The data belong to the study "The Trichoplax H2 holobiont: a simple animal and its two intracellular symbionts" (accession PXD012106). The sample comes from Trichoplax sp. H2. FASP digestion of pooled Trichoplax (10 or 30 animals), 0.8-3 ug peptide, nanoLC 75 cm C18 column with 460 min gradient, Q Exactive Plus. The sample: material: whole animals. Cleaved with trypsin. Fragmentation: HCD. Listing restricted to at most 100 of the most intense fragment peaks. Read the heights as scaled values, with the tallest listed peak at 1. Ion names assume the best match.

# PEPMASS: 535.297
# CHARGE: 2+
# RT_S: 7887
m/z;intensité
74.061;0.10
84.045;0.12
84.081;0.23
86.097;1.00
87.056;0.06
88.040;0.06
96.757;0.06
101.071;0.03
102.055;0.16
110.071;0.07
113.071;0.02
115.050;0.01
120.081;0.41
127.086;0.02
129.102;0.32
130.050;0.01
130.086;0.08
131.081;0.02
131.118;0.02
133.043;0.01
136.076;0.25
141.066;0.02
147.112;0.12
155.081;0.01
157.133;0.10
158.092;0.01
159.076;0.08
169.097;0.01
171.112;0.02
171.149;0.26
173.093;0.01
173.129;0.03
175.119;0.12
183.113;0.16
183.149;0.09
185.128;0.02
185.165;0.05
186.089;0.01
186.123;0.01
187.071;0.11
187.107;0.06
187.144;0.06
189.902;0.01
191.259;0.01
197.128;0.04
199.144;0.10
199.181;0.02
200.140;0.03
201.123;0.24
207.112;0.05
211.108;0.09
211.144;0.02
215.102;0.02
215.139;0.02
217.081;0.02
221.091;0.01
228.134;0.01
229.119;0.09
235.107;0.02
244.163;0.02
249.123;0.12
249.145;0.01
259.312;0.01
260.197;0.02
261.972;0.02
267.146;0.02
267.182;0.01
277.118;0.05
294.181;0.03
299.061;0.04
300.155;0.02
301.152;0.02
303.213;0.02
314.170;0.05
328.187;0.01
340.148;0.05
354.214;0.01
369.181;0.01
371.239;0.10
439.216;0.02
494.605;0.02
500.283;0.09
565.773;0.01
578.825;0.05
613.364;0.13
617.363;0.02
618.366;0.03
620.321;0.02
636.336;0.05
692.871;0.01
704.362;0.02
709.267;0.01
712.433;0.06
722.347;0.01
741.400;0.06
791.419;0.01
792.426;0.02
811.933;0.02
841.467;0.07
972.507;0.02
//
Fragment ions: 86.097 (imm(L/I)); 201.123 (a2); 102.055 (a1); 613.364 (y5); 84.045 (imm(E-H2O)); 175.119 (y1); 371.239 (y3); 211.108 (b2-H2O); 229.119 (b2); 500.283 (y4); 841.467 (y7); 712.433 (y6); 340.148 (b3-H2O); 439.216 (b4-H2O); 354.214 (y3-NH3); 158.092 (y1-NH3); 328.187 (int(VEV))
Proposed sequence: EVEVIEPVR
Estimated probability: 99%
Other candidates: none close
Mods: none; Chemical formula: C47H80N12O16; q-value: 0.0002; Stretches of unproven order: E1-V2, P7-V8